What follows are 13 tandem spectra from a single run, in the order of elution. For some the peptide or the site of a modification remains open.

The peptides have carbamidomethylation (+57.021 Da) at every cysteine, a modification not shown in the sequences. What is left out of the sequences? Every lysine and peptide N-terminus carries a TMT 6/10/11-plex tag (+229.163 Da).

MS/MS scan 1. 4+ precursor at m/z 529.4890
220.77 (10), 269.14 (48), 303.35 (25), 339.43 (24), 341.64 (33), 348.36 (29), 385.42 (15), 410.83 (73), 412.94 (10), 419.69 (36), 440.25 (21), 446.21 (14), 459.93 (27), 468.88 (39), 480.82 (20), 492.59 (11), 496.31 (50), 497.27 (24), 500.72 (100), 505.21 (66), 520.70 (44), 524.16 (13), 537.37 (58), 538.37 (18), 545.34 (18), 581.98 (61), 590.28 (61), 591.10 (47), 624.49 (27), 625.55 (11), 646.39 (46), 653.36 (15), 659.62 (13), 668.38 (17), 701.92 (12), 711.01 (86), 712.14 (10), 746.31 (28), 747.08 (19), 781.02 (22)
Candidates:
1. VSEHSS[+79.9663]PEEEASPHQR	90%
2. VSEHS[+79.9663]SPEEEASPHQR	10%
Formula: C81[13C]4H133N25[15N]O35P
Theoretical neutral mass: 2113.9269 Da
Fragment ions, taking the likeliest candidate: 220.77 is y3^2, 303.35 is y2, 348.36 is y6^2, 385.42 is b5^2, 412.94 is y7^2, 440.25 is y3, 505.21 is p-98^4, 537.37 is y4, 538.37 is y4+i, 545.34 is b3, 581.98 is b8^2, 590.28 is y10^2, 624.49 is y5, 625.55 is y5+i, 646.39 is b9^2, 668.38 is y12-98^2, 701.92 is b10-18^2, 711.01 is b10^2, 746.31 is b11^2, 781.02 is b12-18^2

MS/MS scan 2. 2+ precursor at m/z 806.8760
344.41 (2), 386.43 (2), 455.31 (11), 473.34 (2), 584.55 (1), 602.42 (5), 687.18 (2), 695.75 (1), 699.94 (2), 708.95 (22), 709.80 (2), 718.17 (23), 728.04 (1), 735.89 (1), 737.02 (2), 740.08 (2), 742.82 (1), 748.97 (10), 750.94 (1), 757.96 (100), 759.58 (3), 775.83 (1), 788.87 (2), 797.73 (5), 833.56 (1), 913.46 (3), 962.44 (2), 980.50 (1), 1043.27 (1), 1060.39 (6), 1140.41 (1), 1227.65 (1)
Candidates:
1. RS[+79.9663]PPPS[+79.9663]PTTQR	70%
2. RSPPPS[+79.9663]PT[+79.9663]TQR	5%
3. RSPPPS[+79.9663]PTT[+79.9663]QR	5%
Fragment ions, taking the likeliest candidate: 455.31 is b2-98, 602.42 is y5, 757.96 is p-98^2, 913.46 is b6-98, 1060.39 is y9

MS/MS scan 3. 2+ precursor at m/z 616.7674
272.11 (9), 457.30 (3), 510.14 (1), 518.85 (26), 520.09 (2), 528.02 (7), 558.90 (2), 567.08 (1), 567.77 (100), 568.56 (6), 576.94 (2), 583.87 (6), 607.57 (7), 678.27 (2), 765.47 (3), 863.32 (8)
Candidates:
1. S[+79.9663]ASAPAS[+79.9663]PR	75%
2. SAS[+79.9663]APAS[+79.9663]PR	20%
Fragment ions, taking the likeliest candidate: 272.11 is y2, 457.30 is b3-98, 567.77 is p-98^2, 765.47 is y7, 863.32 is b7-98

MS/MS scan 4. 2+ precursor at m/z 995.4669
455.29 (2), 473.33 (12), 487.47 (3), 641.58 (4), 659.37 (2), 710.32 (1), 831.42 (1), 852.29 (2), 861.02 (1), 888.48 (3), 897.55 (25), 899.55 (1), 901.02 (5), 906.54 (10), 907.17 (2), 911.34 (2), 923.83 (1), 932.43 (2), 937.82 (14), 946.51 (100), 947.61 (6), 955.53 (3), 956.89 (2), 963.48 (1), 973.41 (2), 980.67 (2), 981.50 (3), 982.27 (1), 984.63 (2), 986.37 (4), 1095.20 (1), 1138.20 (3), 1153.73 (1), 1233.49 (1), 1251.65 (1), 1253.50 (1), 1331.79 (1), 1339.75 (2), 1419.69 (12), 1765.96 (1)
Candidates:
1. QEATPRS[+79.9663]PCT[+79.9663]PK	75%
2. QEAT[+79.9663]PRSPCT[+79.9663]PK	10%
Fragment ions, taking the likeliest candidate: 473.33 is y2, 487.47 is b2, 641.58 is b4-18, 911.34 is y5, 946.51 is p-98^2, 981.50 is b7-98, 986.37 is p-18^2, 1233.49 is y8-98, 1419.69 is b10-98

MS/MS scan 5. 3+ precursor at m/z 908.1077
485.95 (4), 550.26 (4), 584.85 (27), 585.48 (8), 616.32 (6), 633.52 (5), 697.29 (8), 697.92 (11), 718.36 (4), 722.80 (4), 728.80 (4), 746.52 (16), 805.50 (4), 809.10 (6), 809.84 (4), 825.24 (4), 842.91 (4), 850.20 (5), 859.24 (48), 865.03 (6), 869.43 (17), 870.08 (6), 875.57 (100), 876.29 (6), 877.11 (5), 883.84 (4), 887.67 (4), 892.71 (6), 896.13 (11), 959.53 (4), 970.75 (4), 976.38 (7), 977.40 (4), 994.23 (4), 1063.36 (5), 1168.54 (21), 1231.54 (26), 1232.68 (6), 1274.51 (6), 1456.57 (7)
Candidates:
1. KLAAGAES[+79.9663]PQPASGNSPSEDDR	90%
Formula: C104[13C]8H183N30[15N]2O44P
Theoretical neutral mass: 2721.3013 Da
Fragment ions: 485.95 is b6^2, 584.85 is b8-98^2, 616.32 is y12^2, 633.52 is b9-98^2, 697.29 is b10-98^2, 718.36 is y6, 728.80 is y14^2, 746.52 is b10^2, 805.50 is y7, 825.24 is b13-98^2, 865.03 is b13-18^2, 875.57 is p-98^3, 970.75 is b6, 1063.36 is y10, 1168.54 is b8-98 or b20-98^2, 1231.54 is y12, 1232.68 is y12+i, 1274.51 is b21^2, 1456.57 is y14

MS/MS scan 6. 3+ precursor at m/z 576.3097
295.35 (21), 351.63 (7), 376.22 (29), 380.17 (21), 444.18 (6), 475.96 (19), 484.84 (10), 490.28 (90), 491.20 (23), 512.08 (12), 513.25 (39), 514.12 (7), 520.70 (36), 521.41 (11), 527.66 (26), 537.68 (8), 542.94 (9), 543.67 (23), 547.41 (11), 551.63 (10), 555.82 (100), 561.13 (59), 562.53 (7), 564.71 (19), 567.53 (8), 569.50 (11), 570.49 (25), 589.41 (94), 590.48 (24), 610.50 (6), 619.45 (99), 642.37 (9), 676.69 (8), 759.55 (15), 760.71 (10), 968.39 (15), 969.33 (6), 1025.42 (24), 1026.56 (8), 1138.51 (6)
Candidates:
1. TGSS[+79.9663]PTQGIVNK	65%
2. TGS[+79.9663]SPTQGIVNK	20%
3. T[+79.9663]GSSPTQGIVNK	10%
Fragment ions, taking the likeliest candidate: 295.35 is y3^2, 351.63 is y4^2, 376.22 is y1, 444.18 is y6^2, 475.96 is b7-18^2, 484.84 is b7^2, 490.28 is y2, 491.20 is y2+i, 513.25 is b8^2, 520.70 is b9-98^2, 589.41 is y3, 590.48 is y3+i, 610.50 is b10-18^2, 619.45 is b10^2, 642.37 is b4, 759.55 is y5, 968.39 is b7, 969.33 is b7+i, 1025.42 is b8, 1026.56 is b8+i, 1138.51 is b9

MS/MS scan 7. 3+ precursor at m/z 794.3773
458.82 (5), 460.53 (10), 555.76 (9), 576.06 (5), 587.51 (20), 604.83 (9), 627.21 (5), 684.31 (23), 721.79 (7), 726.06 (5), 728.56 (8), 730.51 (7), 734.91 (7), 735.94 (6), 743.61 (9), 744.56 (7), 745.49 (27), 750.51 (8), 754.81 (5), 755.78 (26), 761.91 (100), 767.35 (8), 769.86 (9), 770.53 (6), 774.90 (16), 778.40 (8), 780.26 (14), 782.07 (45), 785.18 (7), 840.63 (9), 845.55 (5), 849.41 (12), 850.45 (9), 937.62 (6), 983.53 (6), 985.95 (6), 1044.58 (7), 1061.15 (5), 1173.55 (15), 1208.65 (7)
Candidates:
1. SEGVQDAQEPQSLVGS[+79.9663]PSTR	75%
2. SEGVQDAQEPQSLVGSPS[+79.9663]TR	10%
3. SEGVQDAQEPQSLVGSPST[+79.9663]R	5%
Fragment ions, taking the likeliest candidate: 460.53 is y4, 587.51 is b9^2, 604.83 is y11^2, 627.21 is y5, 684.31 is y6, 730.51 is b5, 743.61 is b12^2, 761.91 is p-98^3, 840.63 is b14-18^2, 845.55 is b6, 849.41 is b14^2, 983.53 is y9, 1044.58 is b8, 1173.55 is b9, 1208.65 is y11

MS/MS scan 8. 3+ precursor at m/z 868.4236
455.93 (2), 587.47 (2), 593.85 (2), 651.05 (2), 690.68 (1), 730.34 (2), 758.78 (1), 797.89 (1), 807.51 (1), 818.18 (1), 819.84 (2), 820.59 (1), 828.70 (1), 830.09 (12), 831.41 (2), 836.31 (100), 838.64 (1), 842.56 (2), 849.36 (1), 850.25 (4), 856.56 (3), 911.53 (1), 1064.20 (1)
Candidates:
1. KPPEFEGGESLS[+79.9663]SGSLCQR	55%
2. KPPEFEGGES[+79.9663]LSSGSLCQR	20%
3. KPPEFEGGESLSS[+79.9663]GSLCQR	10%
4. KPPEFEGGESLSSGS[+79.9663]LCQR	10%
Fragment ions, taking the likeliest candidate: 850.25 is b12-98^2

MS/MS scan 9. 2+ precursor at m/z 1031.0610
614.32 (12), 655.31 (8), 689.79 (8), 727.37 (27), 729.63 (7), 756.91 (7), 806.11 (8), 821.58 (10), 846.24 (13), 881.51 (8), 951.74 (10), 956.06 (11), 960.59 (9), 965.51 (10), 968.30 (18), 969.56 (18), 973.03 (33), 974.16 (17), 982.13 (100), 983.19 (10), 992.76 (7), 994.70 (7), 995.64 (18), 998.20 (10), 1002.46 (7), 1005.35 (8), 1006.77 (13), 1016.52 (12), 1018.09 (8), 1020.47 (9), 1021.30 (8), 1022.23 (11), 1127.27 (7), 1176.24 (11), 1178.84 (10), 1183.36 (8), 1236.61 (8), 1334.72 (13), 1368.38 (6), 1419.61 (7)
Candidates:
1. GAAGGALPTS[+79.9663]PSPALGAK	45%
2. GAAGGALPTSPS[+79.9663]PALGAK	5%
3. GAAGGALPT[+79.9663]SPSPALGAK	5%
Fragment ions, taking the likeliest candidate: 614.32 is b6, 727.37 is b7, 969.56 is y8, 982.13 is p-98^2, 994.70 is b10-98, 1022.23 is p-18^2, 1236.61 is y11-98, 1334.72 is y11

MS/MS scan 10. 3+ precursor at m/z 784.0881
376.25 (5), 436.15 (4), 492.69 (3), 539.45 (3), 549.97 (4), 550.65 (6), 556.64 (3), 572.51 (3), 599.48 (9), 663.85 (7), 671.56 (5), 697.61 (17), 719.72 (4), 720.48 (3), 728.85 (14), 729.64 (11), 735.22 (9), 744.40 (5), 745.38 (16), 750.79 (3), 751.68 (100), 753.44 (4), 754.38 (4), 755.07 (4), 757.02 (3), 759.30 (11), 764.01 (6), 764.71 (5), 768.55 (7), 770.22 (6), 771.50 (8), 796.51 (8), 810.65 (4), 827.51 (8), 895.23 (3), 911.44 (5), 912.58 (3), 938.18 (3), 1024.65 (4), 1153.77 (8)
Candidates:
1. KSQS[+79.9663]IDEIDVGTYK	55%
2. KS[+79.9663]QSIDEIDVGTYK	40%
Fragment ions, taking the likeliest candidate: 376.25 is y1, 539.45 is y2, 550.65 is b6-98^2, 599.48 is b6^2, 663.85 is b7^2, 671.56 is b8-98^2, 697.61 is y4, 728.85 is b9-98^2, 751.68 is p-98^3, 796.51 is y5, 827.51 is b10^2, 911.44 is y6, 912.58 is y6+i, 1024.65 is y7, 1153.77 is y8

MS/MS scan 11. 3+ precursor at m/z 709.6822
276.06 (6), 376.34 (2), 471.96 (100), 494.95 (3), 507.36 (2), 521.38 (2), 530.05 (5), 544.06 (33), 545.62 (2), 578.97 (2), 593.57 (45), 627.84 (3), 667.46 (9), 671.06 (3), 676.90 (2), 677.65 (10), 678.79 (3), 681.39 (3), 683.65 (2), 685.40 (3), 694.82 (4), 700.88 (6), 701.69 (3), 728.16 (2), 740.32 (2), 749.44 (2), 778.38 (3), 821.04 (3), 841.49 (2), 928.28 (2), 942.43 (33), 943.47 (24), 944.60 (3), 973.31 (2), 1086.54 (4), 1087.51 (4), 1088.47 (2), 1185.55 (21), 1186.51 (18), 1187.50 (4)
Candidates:
1. YLTAS[+79.9663]QLVPPDNQDTR	45%
2. YLT[+79.9663]ASQLVPPDNQDTR	35%
3. Y[+79.9663]LTASQLVPPDNQDTR	10%
Fragment ions, taking the likeliest candidate: 276.06 is y2, 471.96 is y8^2, 521.38 is y9^2, 544.06 is b7^2 or b8-98^2, 593.57 is b8^2, 681.39 is b10-18^2, 942.43 is y8, 943.47 is y8+i, 973.31 is b6, 1086.54 is b7, 1185.55 is b8, 1186.51 is b8+i

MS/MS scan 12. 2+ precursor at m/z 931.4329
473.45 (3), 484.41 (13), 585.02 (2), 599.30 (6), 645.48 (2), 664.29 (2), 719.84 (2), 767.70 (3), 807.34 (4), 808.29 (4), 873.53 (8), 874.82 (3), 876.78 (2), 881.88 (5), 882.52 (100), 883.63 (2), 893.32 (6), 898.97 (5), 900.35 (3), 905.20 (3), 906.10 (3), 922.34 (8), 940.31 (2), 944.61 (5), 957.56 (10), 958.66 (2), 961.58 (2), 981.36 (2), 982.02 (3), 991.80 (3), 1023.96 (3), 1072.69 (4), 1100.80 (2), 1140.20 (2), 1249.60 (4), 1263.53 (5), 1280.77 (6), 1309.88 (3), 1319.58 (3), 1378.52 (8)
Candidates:
1. MYS[+79.9663]VDGVSDDVPIR	85%
2. MY[+79.9663]SVDGVSDDVPIR	5%
Formula: C74[13C]4H126N18[15N]O29PS
Theoretical neutral mass: 1860.8532 Da
Fragment ions, taking the likeliest candidate: 484.41 is y4, 599.30 is y5, 807.34 is b5-98, 882.52 is p-98^2, 900.35 is y8, 905.20 is b5, 957.56 is y9, 958.66 is y9+i, 1072.69 is y10, 1263.53 is b9, 1378.52 is b10

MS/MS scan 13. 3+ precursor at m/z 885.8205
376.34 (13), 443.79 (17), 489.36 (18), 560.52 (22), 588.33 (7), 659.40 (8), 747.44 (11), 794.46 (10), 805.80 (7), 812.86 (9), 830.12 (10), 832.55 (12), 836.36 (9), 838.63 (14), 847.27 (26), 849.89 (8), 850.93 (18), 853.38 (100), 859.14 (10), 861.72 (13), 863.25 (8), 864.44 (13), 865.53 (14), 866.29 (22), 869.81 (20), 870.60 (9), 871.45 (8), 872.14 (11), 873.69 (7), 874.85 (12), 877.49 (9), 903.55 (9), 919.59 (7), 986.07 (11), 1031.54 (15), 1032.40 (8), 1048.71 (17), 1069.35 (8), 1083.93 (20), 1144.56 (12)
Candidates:
1. KETS[+79.9663]PETSLIQDEVALK	85%
2. KET[+79.9663]SPETSLIQDEVALK	5%
Formula: C105[13C]12H199N23[15N]3O40P
Theoretical neutral mass: 2654.4388 Da
Fragment ions, taking the likeliest candidate: 376.34 is y1, 443.79 is b4-98^2, 489.36 is y2, 560.52 is y3, 659.40 is y4, 747.44 is b9-18^2, 812.86 is b10^2, 836.36 is y13^2, 853.38 is p-98^3, 903.55 is y6, 986.07 is y16-98^2, 1031.54 is y7, 1032.40 is y7+i, 1048.71 is b14^2, 1083.93 is b15^2, 1144.56 is y8

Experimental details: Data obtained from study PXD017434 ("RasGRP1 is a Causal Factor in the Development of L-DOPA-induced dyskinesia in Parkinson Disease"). organism=Mus musculus. Conditions of this sample: material: striatum; treatment: L-DOPA; extract: phosphopeptide enrichment (Fe-NTA). The protein sample was treated with trypsin for digestion. Spectra were acquired by CID fragmentation; the instrument was Orbitrap Fusion. Fragment tolerance: 0.5 m/z.